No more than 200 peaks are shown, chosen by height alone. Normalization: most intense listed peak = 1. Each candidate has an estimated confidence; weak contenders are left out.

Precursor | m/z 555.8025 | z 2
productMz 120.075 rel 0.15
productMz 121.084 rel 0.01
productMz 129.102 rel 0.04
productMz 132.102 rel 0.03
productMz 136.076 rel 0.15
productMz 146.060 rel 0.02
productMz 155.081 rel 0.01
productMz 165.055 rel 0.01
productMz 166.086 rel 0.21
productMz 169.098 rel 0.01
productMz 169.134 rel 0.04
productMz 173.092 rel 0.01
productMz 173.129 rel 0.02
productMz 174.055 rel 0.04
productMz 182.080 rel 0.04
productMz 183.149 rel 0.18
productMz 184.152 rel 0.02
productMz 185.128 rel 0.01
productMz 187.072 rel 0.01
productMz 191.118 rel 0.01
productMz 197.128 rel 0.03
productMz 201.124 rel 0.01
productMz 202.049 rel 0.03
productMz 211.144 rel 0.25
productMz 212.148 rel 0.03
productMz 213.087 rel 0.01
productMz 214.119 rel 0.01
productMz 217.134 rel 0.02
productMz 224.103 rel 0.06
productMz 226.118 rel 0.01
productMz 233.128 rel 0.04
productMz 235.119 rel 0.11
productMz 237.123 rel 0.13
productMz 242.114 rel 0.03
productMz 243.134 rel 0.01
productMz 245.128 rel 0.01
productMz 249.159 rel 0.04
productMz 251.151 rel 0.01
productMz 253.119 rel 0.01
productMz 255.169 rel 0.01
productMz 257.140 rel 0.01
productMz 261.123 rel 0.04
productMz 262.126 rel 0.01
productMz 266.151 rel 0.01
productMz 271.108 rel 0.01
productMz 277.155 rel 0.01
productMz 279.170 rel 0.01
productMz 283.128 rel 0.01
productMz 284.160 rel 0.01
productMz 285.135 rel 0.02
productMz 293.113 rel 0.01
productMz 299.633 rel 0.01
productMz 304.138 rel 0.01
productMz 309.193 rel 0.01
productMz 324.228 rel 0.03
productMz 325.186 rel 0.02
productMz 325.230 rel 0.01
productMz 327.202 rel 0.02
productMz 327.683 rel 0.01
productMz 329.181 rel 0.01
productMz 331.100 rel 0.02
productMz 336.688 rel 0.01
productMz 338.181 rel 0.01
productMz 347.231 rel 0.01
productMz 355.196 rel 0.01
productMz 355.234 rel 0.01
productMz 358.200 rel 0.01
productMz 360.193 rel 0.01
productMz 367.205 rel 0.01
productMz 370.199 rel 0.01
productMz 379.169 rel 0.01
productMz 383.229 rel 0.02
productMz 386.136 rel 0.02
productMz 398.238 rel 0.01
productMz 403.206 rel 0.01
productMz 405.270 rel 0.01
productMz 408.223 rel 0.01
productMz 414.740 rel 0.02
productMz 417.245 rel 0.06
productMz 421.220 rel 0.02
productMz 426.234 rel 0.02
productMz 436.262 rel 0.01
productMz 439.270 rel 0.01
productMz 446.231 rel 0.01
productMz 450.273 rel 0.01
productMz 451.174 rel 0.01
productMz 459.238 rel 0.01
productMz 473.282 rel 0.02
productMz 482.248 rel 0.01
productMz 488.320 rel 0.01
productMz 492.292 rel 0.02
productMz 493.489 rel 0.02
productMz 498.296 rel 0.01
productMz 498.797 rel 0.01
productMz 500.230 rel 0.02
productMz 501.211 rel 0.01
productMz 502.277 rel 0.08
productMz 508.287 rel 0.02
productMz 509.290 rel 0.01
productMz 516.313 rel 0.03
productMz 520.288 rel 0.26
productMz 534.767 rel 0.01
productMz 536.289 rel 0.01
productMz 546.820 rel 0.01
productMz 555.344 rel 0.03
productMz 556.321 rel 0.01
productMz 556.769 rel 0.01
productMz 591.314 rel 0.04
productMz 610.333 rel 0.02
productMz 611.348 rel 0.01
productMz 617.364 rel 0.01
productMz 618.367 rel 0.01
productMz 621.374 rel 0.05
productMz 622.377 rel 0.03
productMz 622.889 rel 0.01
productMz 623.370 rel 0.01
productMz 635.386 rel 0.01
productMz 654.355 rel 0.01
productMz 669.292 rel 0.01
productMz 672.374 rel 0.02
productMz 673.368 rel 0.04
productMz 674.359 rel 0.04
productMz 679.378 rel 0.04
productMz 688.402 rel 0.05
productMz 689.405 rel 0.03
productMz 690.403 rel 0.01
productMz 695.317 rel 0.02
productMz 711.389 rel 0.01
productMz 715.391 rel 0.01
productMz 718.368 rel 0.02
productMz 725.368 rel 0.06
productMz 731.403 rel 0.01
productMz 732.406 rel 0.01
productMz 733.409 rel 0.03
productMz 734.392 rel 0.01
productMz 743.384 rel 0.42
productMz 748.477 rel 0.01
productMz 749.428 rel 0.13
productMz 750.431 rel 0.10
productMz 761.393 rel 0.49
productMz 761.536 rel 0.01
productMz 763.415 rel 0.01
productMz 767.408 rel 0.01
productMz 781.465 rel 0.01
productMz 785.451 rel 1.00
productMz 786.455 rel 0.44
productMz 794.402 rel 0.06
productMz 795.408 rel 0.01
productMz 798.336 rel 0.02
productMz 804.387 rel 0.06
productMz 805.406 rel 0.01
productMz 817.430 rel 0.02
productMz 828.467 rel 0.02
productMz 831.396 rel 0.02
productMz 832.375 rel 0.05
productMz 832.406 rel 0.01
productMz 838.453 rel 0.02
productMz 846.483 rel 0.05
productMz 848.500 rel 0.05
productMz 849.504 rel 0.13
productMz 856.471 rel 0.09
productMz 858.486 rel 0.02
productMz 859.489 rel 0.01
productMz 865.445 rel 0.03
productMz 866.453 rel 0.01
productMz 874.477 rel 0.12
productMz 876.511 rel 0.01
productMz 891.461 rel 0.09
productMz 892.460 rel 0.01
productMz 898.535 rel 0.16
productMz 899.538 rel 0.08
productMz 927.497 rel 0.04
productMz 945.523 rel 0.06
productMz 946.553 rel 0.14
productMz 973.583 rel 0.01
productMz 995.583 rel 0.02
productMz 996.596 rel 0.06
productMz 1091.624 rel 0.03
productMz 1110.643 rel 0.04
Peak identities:
166.09,y1
224.10,internal PGS-H2O
235.12,b2
237.12,y2
242.11,internal PGS
266.15,internal PSV-H2O
284.16,internal PSV
304.14,b3-H2O
329.18,internal GSIA
355.20,internal PGSI
383.23,internal PSVV
403.21,b4-H2O
421.22,b4
426.23,internal PGSIA
492.29,a5
502.28,b5-H2O
520.29,b5
591.31,y6
672.37,y7-H2O
674.36,b7
743.38,b8-H2O
761.39,b8
846.48,a9
856.47,b9-H2O
874.48,b9
927.50,b10-H2O
945.52,b10
Shortlist:
1. HPSVVPGSIAF | 99%
Formula: C52H79N13O14
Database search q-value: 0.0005
Protein: Vesicle-fusing ATPase (NSF, P46459)
Position in protein: 52-62
Species: Homo sapiens
Neutral mass: 1109.590 Da
Residues whose order the peaks leave open: H1-P2, S3-V4, P6-G7
Apparently also in the isolation window: LPLPAERVTL (2+, m/z 554.84): y1 132.10, b2 211.14, b3 324.23, y4 488.32, y5 617.36, y6 688.40, y7 785.45, y8 898.54, y9 995.58

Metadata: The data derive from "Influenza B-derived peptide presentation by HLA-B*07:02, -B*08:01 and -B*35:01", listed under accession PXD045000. organism=Homo sapiens. Sample details: strain: C1R.B*35:01; material: B-lymphoblastoid cells; genotype: transfected with HLA-B*35:01; treatment: uninfected; extract: HLA class I peptides immunopurified with W6/32 antibody; fraction: pool 4. The peptides were analyzed without enzymatic digestion. Note that the instrument was Q Exactive.